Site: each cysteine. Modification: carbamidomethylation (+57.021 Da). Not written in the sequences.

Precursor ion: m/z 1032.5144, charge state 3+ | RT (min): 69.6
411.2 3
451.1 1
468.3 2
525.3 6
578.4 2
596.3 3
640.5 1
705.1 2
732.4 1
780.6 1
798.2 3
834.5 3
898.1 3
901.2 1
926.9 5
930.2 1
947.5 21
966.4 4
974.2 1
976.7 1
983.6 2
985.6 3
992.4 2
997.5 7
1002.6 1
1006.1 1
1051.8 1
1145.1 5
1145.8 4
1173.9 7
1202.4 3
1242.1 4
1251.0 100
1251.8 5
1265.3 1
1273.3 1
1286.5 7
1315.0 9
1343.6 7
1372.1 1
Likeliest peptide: (fo)-GGGGPGGGAPGGPGLGLGSLGEERFPVVNTAYGR
Match confidence: speculative
Other possibilities: none in contention
Precursor neutral mass: 3094.521 Da
Peak assignments:
mz,ion
411.2,b6
468.3,b7
525.3,b8
578.4,b9-18
596.3,b9
705.1,y12(2+)
798.2,y14(2+)
834.5,y25(3+)
898.1,y16(2+)
926.9,y17(2+)
947.5,y30(3+)
966.4,y31(3+)
985.6,y32(3+)
1145.1,y22(2+)
1173.9,y23(2+)
1202.4,y24(2+)
1251.0,y25(2+)
1286.5,y26(2+)
1315.0,y27(2+)
1343.6,y28(2+)

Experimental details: Species listed for the study: Mus musculus and Rattus norvegicus. Experimental condition: material: brain membrane fraction; treatment: affinity purification with anti-NLGN2; method: Orbitrap Elite, CID top10. Digestion protease: trypsin. Fragment masses are of low resolution, good to about 0.5 m/z.